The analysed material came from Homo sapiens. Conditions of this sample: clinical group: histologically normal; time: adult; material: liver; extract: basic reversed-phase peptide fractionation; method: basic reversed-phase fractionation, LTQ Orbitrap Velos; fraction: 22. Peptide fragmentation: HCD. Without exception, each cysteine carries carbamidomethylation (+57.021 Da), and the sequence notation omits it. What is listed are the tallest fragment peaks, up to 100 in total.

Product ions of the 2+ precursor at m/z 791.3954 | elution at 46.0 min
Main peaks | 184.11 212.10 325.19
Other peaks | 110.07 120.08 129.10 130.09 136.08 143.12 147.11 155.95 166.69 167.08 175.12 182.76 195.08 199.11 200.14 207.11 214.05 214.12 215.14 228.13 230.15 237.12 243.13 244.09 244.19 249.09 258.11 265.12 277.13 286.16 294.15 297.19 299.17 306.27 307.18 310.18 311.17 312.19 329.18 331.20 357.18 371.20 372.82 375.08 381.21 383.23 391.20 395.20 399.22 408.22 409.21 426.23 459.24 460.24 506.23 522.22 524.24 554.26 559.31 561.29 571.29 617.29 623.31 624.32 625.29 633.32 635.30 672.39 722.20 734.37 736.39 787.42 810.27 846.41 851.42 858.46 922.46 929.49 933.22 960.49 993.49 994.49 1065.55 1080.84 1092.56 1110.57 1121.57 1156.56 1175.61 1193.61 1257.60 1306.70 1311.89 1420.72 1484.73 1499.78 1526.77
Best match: PNLTYAADLVETM(+15.99)K
Estimated confidence: very strong
Close rivals: -
Modified residues: oxidation on M13
Elemental formula: C69H112N16O24S
Precursor error: +0.4 ppm
Matched intensity: 71%
Bonds covered: 13 of 13
Species: Homo sapiens
Neutral mass: 1580.776 Da
Explained peaks:
y1-18	129.10
y1-17	130.09
Y immonium	136.08
y1	147.11
a2	184.11
b2-17	195.08
int(NL-28)	200.14
b2	212.10
int(LT)	215.14
int(NL)	228.13
y2-64	230.15
int(TY-28)	237.12
int(TM(+15.99))	249.09
int(AAD)	258.11
int(TY)	265.12
y2	294.15
a3	297.19
b3-18	307.18
int(NLT-18)	311.17
b3	325.19
int(NLT)	329.18
y3-64	331.20
int(AADL)	371.20
y3	395.20
int(ADLV)	399.22
b4-18	408.22
b4-17	409.21
b4	426.23
y4-64	460.24
y4-18	506.23
y4	524.24
y5-64	559.31
b5-18	571.29
y5	623.31
y6-64	672.39
y6	736.39
y7-64	787.42
y7	851.42
y8-64	858.46
y8	922.46
y9-64	929.49
y9	993.49
y10-64	1092.56
y10	1156.56
y11-64	1193.61
y11	1257.60
y12-64	1306.70
y13-64	1420.72
y13	1484.73